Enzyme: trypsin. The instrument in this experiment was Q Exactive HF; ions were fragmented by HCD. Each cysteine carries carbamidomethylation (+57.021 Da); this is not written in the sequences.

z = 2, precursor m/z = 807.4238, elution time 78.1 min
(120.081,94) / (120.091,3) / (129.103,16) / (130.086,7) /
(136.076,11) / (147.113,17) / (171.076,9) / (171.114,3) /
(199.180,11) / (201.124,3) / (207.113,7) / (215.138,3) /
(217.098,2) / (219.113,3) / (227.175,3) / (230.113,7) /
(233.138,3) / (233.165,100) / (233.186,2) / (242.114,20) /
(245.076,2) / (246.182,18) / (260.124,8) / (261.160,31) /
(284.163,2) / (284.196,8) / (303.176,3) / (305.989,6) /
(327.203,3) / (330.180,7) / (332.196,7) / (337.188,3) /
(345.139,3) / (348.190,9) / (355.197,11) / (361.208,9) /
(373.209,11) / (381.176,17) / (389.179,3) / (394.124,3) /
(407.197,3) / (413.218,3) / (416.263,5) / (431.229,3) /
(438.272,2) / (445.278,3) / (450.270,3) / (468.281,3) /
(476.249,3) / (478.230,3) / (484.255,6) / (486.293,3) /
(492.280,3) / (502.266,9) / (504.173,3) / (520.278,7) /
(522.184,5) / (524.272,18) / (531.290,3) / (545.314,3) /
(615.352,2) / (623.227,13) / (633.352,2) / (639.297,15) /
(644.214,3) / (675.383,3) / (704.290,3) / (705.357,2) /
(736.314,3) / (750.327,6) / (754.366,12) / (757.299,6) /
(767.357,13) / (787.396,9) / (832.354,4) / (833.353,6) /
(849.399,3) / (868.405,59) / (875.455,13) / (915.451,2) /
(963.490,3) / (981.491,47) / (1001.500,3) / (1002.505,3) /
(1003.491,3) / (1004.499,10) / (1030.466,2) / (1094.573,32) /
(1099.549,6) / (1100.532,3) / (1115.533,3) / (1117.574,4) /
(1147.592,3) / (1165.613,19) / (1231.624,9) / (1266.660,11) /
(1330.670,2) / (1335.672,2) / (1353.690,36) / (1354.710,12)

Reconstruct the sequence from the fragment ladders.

Neutral mass 1612.833 Da (precursor m/z 807.4238, 2+).

y ions in order from the C-terminus, measured from water plus a proton (19.018):
y1 147.113: +128.095 = K
y2 246.182: +99.069 = V
y3 361.208: +115.026 = D
y4 524.272: +163.064 = Y
y5 639.297: +115.025 = D
y6 767.357: +128.060 = Q
y7 868.405: +101.048 = T
y8 981.491: +113.086 = L/I
y9 1094.573: +113.082 = L/I
y10 1165.613: +71.040 = A
y11 1266.660: +101.047 = T
y12 1353.690: +87.030 = S
The whole peptide (MH+) lies 260.15 above the last y ion, matching a gap that could be F + L/I

With a proton (1.007) as the starting point, the b ladder from the N-terminus reads:
b2 261.160: +260.153 = a gap that could be F + L/I
b3 348.190: +87.030 = S
b5 520.278: +172.088 = a gap that could be A + T

That gives <gap 260.153>STALLTQDYDVK; these steps do not settle the rest. L is written for L/I.

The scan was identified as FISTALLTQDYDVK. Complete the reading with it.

260.153: FI, 260.152 by calculation
The whole peptide comes to 1612.835 Da, against 1612.833 measured.

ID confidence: almost certain
Matched peaks:
147.113 y1
246.182 y2
361.208 y3
524.272 y4
639.297 y5
767.357 y6
868.405 y7
981.491 y8
1094.573 y9
1165.613 y10
1266.660 y11
1353.690 y12
261.160 b2
348.190 b3
520.278 b5
129.103 y1-H2O
130.086 y1-NH3
750.327 y6-NH3
1147.592 y10-H2O
1335.672 y12-H2O
330.180 b3-H2O
431.229 b4-H2O
502.266 b5-H2O
615.352 b6-H2O
233.165 a2
492.280 a5
199.180 int. LL-CO
201.124 int. IS
215.138 int. LT
227.175 int. LL
230.113 int. TQ
242.114 int. STA-H2O
260.124 int. STA
345.139 int. TQD
373.209 int. ISTA
394.124 int. DYD
522.184 int. QDYD
120.081 imm. F
136.076 imm. Y